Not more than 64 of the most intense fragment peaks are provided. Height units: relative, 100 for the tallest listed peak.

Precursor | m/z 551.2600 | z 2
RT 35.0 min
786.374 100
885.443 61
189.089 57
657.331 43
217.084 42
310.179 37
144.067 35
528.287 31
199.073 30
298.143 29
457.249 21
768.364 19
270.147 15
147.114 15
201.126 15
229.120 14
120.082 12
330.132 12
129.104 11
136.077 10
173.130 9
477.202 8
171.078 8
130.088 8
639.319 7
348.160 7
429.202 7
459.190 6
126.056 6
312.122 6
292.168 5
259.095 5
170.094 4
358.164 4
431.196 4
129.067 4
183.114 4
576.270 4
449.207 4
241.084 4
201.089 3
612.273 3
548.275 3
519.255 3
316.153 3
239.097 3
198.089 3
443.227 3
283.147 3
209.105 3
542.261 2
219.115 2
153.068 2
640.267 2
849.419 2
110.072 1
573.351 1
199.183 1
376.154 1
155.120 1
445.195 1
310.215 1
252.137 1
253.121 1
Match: DTVEEAFYK
Confidence: 99%
Calculated mass: 1100.5026 Da | Precursor error: +2.6 ppm | Stretches of unproven order: D1-T2
What each peak is:
147.11: y1
310.18: y2
457.25: y3
528.29: y4
657.33: y5
786.37: y6
885.44: y7
443.23: y7^2
217.08: b2
316.15: b3
445.20: b4
129.10: y1-H2O
130.09: y1-NH3
292.17: y2-H2O
639.32: y5-H2O
768.36: y6-H2O
199.07: b2-H2O
298.14: b3-H2O
189.09: a2
542.26: prec-H2O^2
173.13: TV-CO internal
183.11: TV-H2O internal
201.09: EA internal
201.13: TV internal
219.12: AF internal
229.12: VE internal
241.08: EE-H2O internal
259.10: EE internal
312.12: EEA-H2O internal
330.13: EEA internal
348.16: EAF internal
358.16: VEE internal
429.20: VEEA internal
477.20: EEAF internal
120.08: imm(F)
136.08: imm(Y)

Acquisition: This sample is of Homo sapiens origin. Fragmentation type: HCD.